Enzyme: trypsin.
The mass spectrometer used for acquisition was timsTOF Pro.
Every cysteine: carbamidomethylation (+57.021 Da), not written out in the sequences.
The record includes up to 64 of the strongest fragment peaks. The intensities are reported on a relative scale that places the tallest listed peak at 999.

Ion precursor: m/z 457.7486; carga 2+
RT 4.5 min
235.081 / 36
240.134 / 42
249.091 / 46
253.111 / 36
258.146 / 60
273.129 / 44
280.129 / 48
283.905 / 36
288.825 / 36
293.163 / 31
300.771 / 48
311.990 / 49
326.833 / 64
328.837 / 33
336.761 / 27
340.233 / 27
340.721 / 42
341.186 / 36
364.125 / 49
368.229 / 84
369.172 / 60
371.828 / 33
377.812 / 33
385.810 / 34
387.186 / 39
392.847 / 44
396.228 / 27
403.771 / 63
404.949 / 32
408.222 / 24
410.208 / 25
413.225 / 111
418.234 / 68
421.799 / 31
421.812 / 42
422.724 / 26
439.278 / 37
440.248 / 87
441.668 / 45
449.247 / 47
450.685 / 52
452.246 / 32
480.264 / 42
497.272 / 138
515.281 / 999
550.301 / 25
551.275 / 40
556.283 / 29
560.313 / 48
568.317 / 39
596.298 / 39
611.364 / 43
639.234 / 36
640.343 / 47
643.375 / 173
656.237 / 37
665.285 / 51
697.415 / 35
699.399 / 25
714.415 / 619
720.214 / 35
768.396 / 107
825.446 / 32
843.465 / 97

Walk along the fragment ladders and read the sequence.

For precursor m/z 457.7486 and charge 2+: neutral mass 913.483 Da.

y series read C-terminus first; origin at water plus a proton (19.018):
y? 418.234: +399.216 = an open gap
y? 515.281: +97.047 = P
y? 643.375: +128.094 = K
y? 714.415: +71.040 = A
y? 843.465: +129.050 = E
Going from the last y ion to the whole peptide (MH+): 71.02 = A

The b series goes from the N-terminus, and its starting value is a proton (1.007):
b? 497.272: +496.265 = an open gap
b? 568.317: +71.045 = A
b? 768.396: +200.079 = maybe A + E; order not shown
Last b ion to MH+ minus water: 128.08 = K

So far the sequence reads AEAKPA{200.079}K, with masses in place of the unread parts.

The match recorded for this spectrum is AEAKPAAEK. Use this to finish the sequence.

- AE: calculated 200.080, observed 200.079
Total: 913.487 Da calculated, 913.483 Da from the precursor.

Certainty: very high
Fragment matches: b5-H2O++ (240.134), y5++ (258.146), int. AKPA (368.229), y8-H2O++ (413.225), y4 (418.234), prec-NH3++ (449.247), b5 (497.272), y5 (515.281), b6-H2O (550.301), b6-NH3 (551.275), b6 (568.317), y6 (643.375), y7 (714.415), b8 (768.396), y8-H2O (825.446), y8 (843.465)